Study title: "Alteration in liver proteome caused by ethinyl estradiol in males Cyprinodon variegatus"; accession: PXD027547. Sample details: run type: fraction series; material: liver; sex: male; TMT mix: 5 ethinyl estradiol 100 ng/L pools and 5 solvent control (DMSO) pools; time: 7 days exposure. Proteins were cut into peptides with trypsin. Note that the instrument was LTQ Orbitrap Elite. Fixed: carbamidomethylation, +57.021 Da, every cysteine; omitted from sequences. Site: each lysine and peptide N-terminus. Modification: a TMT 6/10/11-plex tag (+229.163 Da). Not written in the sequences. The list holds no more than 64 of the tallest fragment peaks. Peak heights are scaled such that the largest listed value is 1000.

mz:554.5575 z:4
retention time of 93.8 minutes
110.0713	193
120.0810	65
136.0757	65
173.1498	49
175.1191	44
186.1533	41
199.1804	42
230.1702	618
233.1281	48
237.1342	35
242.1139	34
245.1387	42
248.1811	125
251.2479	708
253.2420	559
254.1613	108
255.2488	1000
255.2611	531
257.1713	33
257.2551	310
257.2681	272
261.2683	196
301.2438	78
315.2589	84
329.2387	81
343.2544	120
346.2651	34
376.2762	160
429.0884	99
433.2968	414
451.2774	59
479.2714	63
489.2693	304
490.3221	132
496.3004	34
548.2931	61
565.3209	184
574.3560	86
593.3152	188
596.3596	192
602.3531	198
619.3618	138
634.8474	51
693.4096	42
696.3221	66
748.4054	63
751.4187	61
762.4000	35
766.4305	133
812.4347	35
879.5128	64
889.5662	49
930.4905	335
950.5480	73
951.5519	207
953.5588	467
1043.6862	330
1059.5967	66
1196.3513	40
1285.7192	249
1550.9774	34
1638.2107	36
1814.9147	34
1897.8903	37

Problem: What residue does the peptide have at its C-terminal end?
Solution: Lysine, symbol K.

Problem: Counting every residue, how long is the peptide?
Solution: 15 amino acid residues.

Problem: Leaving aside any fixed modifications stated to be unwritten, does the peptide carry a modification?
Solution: No modifications to list.

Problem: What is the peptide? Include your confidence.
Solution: VCLVNDPRPQNPYGK
Assignment confidence: high

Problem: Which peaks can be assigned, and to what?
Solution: 136.0757 = imm. Y, 230.1702 = intact tag, 301.2438 = a1, 329.2387 = b1, 376.2762 = y1, 433.2968 = y2, 479.2714 = int(PRPQ), 489.2693 = b2, 574.3560 = a3, 593.3152 = int(PRPQN), 596.3596 = y3, 602.3531 = b3, 634.8474 = y9-NH3++, 693.4096 = y4, 930.4905 = b6, 1285.7192 = y9

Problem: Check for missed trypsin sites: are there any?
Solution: No, none.

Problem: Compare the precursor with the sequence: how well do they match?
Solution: Calculated m/z: 554.5569; error: +1.1 ppm.

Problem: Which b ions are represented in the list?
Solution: b1, b2, b3 and b6.